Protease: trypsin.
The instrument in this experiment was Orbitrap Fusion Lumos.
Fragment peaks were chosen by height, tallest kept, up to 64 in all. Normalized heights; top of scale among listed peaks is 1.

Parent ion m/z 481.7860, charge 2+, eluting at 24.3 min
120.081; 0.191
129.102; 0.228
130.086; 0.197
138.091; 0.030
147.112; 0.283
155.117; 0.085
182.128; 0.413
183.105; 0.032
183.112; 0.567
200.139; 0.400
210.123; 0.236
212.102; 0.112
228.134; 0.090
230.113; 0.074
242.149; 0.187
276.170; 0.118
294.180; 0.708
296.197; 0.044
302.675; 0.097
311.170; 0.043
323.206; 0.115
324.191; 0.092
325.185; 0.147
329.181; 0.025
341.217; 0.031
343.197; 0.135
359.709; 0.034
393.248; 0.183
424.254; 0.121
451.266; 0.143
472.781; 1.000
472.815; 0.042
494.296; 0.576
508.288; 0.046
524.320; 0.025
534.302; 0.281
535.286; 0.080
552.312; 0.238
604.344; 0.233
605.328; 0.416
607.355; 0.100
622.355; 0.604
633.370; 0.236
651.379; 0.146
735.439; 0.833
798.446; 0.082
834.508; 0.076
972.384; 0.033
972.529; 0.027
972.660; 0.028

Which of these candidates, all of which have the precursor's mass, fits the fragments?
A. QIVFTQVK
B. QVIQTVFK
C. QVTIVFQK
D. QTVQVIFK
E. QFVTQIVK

B. The number of matched b and y ions is 5 for A, 9 for B, 5 for C, 5 for D and 2 for E.

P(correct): 99%
Ions assigned: 120.081 is immonium F, 129.102 is y1-H2O, 130.086 is y1-NH3, 147.112 is y1, 200.139 is a2, 210.123 is b2-H2O, 212.102 is int. QT-H2O, 228.134 is b2, 230.113 is int. QT, 242.149 is int. IQ, 276.170 is y2-H2O, 294.180 is y2, 302.675 is y5-H2O 2+, 311.170 is int. QTV-H2O, 323.206 is b3-H2O, 324.191 is b3-NH3, 325.185 is int. IQT-H2O, 329.181 is int. QTV, 341.217 is b3, 343.197 is int. IQT, 359.709 is y6-NH3 2+, 393.248 is y3, 451.266 is b4-H2O, 472.781 is prec-H2O 2+, 494.296 is y4, 552.312 is b5-H2O, 604.344 is y5-H2O, 605.328 is y5-NH3, 622.355 is y5, 651.379 is b6-H2O, 735.439 is y6, 798.446 is b7-H2O, 834.508 is y7